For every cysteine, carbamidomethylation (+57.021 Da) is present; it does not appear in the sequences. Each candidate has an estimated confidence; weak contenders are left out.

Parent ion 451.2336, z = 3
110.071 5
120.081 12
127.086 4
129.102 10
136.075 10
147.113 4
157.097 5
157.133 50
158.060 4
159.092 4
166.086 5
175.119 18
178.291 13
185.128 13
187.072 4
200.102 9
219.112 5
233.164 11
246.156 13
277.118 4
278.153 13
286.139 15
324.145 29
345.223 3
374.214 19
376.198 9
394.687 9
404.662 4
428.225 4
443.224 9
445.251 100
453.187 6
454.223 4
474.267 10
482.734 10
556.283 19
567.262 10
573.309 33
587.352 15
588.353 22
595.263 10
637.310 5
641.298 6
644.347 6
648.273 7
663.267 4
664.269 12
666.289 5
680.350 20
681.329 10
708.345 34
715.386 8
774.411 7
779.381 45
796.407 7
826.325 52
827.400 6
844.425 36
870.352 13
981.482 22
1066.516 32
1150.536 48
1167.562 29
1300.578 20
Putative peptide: ALWHEAAQAQAR (near certain)
PTMs: none
Error: -0.2 ppm
Peak identities: imm(H) at 110.071 | a2+ at 157.133 | imm(W) at 159.092 | y1+ at 175.119 | b2+ at 185.128 | internal AQ at 200.102 | y2+ at 246.156 | internal WH at 324.145 | y3+ at 374.214 | y4-NH3+ at 428.225 | y4+ at 445.251 | internal WHE at 453.187 | b8++ at 454.223 | y9-NH3++ at 482.734 | y5-NH3+ at 556.283 | y5+ at 573.309 | b5+ at 637.310 | y6+ at 644.347 | a6+ at 680.350 | b6+ at 708.345 | y7+ at 715.386 | b7+ at 779.381 | y8-NH3+ at 827.400 | y8+ at 844.425 | y9+ at 981.482 | y10-NH3+ at 1150.536 | y10+ at 1167.562

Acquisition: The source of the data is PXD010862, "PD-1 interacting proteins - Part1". Source species: Mus musculus. Recorded for this sample: material: CD4+ effector T cells; extract: Strep-Tactin affinity purification of PD-1 complexes. Cleavage enzyme: trypsin. The instrument used was Orbitrap Fusion Lumos. Where isotope peaks gave a fragment's charge, it was converted to its singly charged m/z.